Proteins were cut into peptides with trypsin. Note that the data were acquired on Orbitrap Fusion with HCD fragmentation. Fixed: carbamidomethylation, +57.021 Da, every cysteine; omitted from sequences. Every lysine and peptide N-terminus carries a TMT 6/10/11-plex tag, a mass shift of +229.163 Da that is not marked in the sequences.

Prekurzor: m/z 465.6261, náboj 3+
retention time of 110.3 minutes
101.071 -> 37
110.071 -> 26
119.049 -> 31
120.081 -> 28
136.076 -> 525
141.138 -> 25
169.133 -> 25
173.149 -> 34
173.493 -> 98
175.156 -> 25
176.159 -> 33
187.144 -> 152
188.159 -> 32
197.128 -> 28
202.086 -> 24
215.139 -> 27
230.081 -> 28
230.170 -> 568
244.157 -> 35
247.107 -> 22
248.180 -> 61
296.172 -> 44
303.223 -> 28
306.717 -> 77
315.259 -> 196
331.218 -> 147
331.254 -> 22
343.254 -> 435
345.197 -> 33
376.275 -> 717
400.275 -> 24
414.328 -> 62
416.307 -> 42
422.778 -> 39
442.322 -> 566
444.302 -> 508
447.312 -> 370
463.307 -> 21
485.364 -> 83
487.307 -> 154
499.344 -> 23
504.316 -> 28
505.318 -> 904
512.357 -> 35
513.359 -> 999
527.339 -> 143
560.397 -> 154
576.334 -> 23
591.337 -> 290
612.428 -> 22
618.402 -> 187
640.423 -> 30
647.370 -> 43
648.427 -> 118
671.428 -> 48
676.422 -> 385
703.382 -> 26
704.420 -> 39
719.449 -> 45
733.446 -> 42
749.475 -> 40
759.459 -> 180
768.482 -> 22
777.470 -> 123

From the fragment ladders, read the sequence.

From precursor m/z 465.6261 and charge 3+, the neutral mass comes to 1393.856 Da.

y series from the C-terminal end, starting value H2O + H+ (19.018):
y1 376.275: +357.257 = K(+229.16)
y2 505.318: +129.043 = E
y3 618.402: +113.084 = L/I
y4 719.449: +101.047 = T
Going from the last y ion to the whole peptide (MH+): 675.41 = a stretch that the mass alone does not identify

The b-ion series, read from the N-terminus, with a start of 1.007 (one proton):
b1 343.254: +342.247 = L/I with the terminal +229.16
b2 442.322: +99.068 = V
b3 513.359: +71.037 = A
b4 676.422: +163.063 = Y
b5 777.470: +101.048 = T
MH+ minus water minus the last b ion: 599.38 = a stretch that the mass alone does not identify

The matching peptide is IVAYTIEK; 1393.859 Da is its calculated mass. Telling L from I takes more than these masses.

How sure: 99%
Ion assignments: 136.08 (Imm-Y), 187.14 (int(TI-28)), 197.13 (int(TI-18)), 215.14 (int(TI)), 230.17 (intact tag), 244.16 (y2-18^2), 315.26 (a1), 343.25 (b1), 376.28 (y1), 414.33 (a2), 442.32 (b2), 485.36 (a3), 487.31 (y2-18), 505.32 (y2), 513.36 (b3), 618.40 (y3), 648.43 (a4), 676.42 (b4), 719.45 (y4), 749.48 (a5), 759.46 (b5-18), 777.47 (b5)